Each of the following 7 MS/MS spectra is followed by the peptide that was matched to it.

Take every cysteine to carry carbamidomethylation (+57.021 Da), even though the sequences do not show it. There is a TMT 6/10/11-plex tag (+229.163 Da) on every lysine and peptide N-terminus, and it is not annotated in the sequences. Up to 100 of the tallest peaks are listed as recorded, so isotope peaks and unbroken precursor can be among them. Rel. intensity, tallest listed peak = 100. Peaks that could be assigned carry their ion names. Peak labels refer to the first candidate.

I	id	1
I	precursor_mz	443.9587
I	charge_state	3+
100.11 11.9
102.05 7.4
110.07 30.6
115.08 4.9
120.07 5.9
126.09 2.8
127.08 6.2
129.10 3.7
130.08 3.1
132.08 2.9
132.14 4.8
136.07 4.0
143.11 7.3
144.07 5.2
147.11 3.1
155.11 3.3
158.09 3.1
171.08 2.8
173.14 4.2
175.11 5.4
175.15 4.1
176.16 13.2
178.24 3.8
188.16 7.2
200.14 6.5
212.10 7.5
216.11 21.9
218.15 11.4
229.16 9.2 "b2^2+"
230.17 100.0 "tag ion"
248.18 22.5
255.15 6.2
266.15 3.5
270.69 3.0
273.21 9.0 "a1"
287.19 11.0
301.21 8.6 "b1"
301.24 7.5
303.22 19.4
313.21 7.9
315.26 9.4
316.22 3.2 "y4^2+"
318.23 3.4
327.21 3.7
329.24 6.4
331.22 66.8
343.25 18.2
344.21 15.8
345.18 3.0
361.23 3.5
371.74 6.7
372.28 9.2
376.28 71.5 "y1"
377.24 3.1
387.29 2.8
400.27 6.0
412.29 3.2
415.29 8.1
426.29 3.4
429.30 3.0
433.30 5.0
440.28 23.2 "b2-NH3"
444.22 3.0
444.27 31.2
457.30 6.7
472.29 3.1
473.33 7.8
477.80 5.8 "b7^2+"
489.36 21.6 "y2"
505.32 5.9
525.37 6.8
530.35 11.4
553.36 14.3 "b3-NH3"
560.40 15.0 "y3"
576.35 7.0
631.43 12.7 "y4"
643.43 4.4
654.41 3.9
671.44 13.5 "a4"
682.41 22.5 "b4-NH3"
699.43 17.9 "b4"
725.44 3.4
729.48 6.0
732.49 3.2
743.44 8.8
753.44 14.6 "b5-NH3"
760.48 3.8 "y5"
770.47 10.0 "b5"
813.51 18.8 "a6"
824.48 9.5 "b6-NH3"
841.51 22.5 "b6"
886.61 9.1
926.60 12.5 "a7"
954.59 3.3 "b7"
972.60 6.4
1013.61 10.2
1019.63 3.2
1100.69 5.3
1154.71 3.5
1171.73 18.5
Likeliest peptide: ARLEAAIK
Posterior probability: 0.99
Precursor error: -0.2 ppm
Explained intensity: 41%
Backbone bonds with an ion: 7 of 7
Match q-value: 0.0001
Observed mass: 1328.854 Da

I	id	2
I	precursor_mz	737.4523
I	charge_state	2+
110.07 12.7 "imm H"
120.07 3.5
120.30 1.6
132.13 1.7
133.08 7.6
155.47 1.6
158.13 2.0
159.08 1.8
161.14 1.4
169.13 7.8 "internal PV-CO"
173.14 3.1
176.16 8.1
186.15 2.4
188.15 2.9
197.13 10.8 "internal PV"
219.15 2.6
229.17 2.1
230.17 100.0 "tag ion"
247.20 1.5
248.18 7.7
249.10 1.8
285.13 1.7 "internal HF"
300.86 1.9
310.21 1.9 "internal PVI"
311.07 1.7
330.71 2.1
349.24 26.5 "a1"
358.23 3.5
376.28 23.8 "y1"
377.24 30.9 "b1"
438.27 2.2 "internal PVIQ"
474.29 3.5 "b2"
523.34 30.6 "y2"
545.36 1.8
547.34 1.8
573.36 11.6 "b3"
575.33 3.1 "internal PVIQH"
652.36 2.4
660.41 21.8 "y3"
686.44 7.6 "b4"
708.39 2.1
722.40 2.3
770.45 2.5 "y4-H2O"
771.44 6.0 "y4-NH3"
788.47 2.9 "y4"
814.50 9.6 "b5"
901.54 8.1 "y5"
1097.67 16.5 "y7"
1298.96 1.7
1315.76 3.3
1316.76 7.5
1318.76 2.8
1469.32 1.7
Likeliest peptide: FPVIQHFK
Posterior probability: 0.99
Precursor error: -0.6 ppm
Explained intensity: 79%
Backbone bonds with an ion: 7 of 7
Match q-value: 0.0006
Observed mass: 1472.890 Da

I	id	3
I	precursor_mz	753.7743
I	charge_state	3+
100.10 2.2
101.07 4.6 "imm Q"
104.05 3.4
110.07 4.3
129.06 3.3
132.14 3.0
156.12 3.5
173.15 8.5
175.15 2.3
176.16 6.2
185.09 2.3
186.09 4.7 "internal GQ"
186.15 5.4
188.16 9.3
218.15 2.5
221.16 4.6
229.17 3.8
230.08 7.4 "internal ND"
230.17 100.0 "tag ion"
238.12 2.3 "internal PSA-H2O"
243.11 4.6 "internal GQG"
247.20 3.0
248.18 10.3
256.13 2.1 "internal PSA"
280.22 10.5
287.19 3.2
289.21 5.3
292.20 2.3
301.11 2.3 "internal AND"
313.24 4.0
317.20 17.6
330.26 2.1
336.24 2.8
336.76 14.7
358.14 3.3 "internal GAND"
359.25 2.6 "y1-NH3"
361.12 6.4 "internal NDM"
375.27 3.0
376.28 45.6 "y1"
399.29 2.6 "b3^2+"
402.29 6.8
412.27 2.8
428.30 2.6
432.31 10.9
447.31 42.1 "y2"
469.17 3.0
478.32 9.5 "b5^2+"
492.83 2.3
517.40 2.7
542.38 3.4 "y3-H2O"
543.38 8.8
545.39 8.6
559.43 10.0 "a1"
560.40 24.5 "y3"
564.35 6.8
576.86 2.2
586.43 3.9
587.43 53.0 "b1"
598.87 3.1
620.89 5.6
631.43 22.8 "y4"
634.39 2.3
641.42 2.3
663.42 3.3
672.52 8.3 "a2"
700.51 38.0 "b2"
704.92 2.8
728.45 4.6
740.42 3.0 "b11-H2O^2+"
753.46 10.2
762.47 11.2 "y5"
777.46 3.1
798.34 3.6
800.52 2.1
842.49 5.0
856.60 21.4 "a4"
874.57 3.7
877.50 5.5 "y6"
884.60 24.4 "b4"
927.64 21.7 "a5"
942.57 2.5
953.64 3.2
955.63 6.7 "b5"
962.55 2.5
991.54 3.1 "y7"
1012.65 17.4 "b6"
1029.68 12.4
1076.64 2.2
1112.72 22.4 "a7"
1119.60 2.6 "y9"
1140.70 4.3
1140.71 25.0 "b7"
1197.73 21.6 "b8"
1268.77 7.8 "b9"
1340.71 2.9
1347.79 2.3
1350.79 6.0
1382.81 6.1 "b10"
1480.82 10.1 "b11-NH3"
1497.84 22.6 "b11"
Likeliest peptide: KLPSAGQGANDMALAK
Posterior probability: 0.99
Precursor error: -0.6 ppm
Explained intensity: 68%
Backbone bonds with an ion: 15 of 15
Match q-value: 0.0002
Observed mass: 2258.301 Da

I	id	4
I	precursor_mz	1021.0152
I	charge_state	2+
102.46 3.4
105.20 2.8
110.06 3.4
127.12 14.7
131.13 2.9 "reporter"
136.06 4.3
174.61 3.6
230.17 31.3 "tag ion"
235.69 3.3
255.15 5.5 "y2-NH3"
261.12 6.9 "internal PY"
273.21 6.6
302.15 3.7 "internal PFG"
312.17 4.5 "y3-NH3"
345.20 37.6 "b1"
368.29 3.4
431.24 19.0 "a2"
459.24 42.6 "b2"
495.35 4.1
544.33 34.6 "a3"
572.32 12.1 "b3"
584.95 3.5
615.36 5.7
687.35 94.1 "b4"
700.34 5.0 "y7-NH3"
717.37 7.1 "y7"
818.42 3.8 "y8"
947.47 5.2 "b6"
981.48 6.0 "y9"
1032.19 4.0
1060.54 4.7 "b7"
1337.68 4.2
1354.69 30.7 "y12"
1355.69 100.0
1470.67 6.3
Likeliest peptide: DNIDPYIYTPFGSGPR
Posterior probability: 0.99
Precursor error: +0.1 ppm
Explained intensity: 67%
Backbone bonds with an ion: 8 of 15
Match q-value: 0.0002
Observed mass: 2040.016 Da

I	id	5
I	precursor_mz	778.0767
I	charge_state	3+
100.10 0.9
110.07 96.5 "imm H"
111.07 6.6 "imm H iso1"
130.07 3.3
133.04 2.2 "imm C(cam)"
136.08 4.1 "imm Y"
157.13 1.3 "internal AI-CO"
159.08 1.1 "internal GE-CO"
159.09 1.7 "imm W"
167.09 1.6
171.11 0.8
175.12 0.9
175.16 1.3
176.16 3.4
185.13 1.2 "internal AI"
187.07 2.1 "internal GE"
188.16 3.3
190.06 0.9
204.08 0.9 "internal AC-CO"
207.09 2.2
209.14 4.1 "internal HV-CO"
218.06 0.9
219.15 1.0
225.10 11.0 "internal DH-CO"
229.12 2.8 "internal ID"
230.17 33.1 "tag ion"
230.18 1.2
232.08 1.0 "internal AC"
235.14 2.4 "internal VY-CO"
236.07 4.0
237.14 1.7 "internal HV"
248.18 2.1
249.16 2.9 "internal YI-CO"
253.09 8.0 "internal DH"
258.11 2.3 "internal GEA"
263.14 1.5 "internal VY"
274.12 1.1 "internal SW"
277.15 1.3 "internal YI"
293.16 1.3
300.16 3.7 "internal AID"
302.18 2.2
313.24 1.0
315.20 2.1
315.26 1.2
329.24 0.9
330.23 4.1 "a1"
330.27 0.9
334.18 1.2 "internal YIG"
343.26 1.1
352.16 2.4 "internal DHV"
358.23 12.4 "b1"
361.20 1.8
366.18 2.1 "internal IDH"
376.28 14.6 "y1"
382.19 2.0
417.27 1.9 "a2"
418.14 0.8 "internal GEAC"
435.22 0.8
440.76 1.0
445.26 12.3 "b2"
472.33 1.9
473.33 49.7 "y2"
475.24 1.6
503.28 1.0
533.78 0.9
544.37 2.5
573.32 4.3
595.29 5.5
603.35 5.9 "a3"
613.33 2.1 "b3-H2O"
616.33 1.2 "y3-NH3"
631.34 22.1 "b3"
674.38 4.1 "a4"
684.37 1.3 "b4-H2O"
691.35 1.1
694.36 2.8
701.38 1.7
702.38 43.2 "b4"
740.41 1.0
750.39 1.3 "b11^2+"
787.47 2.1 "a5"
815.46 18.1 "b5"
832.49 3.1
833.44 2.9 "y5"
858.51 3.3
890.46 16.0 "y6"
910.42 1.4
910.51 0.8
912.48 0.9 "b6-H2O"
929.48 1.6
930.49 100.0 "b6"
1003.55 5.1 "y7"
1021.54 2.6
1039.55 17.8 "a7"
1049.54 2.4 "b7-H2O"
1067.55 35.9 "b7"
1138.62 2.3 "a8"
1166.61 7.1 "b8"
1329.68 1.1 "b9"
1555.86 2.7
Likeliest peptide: QSWAIDHVYIGEACPK
Posterior probability: 0.99
Precursor error: -0.2 ppm
Explained intensity: 88%
Backbone bonds with an ion: 13 of 15
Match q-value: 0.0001
Observed mass: 2331.208 Da

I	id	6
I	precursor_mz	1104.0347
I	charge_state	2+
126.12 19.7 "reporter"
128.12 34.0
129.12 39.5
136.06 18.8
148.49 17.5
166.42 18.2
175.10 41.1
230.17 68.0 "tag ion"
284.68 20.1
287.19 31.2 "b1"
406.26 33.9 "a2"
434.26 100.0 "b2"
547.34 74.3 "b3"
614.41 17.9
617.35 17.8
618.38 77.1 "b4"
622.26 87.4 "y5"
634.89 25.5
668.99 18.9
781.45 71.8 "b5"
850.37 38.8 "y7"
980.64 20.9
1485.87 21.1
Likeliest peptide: GFLAYYQAVDLDECASR
Posterior probability: 0.90
Precursor error: -0.9 ppm
Explained intensity: 66%
Backbone bonds with an ion: 7 of 16
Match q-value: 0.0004
Observed mass: 2206.055 Da

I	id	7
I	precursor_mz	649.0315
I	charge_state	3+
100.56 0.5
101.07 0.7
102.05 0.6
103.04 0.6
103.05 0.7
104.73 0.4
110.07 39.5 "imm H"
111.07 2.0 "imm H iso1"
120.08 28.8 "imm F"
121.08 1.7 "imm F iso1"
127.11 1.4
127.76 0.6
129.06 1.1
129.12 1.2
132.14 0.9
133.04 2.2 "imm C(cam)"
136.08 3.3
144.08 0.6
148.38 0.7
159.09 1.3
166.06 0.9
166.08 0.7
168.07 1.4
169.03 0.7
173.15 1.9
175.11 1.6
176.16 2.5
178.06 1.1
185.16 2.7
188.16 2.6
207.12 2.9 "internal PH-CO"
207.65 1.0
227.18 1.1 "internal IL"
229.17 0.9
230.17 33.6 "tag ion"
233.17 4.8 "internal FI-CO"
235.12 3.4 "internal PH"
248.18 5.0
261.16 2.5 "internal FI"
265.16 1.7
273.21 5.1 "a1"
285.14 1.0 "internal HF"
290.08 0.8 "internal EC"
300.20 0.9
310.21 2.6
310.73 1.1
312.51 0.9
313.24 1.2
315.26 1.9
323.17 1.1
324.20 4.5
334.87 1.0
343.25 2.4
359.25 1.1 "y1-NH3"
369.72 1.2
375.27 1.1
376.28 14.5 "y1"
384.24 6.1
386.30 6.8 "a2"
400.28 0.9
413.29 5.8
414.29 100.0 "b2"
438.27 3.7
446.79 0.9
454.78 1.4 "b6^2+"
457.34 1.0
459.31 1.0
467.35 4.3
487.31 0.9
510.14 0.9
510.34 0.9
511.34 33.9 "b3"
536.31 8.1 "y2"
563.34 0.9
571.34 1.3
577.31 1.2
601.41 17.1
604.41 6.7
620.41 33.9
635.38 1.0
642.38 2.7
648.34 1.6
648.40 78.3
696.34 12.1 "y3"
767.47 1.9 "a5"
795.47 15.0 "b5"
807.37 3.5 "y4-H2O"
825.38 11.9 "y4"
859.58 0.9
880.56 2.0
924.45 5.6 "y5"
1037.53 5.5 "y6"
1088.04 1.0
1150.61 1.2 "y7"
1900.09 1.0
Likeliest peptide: ALPHFILVECCK
Posterior probability: 0.98
Precursor error: -0.2 ppm
Explained intensity: 60%
Backbone bonds with an ion: 9 of 11
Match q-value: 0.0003
Observed mass: 1944.073 Da

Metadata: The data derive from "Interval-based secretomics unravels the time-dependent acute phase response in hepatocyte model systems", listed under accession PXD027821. Taxonomy: Homo sapiens. enzyme=trypsin. The instrument was Q Exactive.